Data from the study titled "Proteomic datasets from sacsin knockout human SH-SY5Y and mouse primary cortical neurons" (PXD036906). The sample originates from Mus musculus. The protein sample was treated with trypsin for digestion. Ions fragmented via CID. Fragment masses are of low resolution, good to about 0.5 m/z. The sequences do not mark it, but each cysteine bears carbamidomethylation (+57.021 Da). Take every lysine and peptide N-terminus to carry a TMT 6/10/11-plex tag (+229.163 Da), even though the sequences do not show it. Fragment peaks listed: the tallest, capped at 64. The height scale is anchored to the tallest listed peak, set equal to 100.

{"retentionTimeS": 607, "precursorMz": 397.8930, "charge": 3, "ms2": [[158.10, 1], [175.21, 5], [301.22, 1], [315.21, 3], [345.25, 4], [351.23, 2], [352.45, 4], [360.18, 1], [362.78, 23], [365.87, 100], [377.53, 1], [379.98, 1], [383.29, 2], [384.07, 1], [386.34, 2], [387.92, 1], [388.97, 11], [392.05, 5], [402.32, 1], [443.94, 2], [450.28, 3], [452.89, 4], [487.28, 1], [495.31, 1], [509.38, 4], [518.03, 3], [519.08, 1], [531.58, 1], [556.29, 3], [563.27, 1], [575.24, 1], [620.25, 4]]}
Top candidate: RGSSGETLR (99%)
PTMs: only the fixed ones; Formula: C45[13C]4H87N16[15N]O17; Monoisotopic mass: 1190.6570 Da; Matched intensity: 15%; Measured neutral mass: 1190.657 Da
Fragment ions:
388.97	y3
175.21	y1
392.05	p-18^3
509.38	b8^2
452.89	b7^2